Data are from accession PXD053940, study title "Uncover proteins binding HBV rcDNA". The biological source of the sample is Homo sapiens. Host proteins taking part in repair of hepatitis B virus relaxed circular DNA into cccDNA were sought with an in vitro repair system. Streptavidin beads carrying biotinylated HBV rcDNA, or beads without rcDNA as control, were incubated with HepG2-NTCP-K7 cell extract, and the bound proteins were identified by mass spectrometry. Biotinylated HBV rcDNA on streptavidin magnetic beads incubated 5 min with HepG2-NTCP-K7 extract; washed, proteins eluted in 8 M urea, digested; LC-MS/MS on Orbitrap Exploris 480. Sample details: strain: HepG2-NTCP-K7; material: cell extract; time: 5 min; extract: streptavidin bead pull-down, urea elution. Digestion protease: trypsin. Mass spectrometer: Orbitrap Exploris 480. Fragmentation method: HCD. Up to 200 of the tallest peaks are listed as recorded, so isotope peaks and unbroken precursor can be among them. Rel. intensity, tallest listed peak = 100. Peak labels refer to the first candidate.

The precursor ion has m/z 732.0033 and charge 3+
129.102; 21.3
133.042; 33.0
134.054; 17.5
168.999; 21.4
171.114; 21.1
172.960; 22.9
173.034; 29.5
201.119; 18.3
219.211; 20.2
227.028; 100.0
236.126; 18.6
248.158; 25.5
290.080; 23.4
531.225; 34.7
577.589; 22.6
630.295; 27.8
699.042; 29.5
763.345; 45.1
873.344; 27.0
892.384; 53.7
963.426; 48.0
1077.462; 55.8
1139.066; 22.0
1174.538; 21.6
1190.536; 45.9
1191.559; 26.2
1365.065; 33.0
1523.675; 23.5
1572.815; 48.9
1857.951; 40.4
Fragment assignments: 248.158 [y2] | 763.345 [y6] | 892.384 [y7] | 963.426 [y8] | 1077.462 [y9] | 1190.536 [y10] | 290.080 [b2] | 531.225 [b5] | 630.295 [b6] | 129.102 [y1-H2O] | 873.344 [b8-H2O] | 133.042 [a1] | 171.114 [int LG]
Putative peptide: C[Carbamidomethyl]ELGAVC[Carbamidomethyl]TIINAEEEEQTK (high, 99%)
Molecular formula: C89H148N24O36S2 | Calculated monoisotopic mass: 2192.9929 Da | Precursor mass error: -2.2 ppm | Bond coverage: 9 of 18 | Protein: Transcription factor 20 (TCF20, Q9UGU0) | Residues whose order the peaks leave open: C1-E2, L3-A5, C7-I9, E14-Q17, T18-K19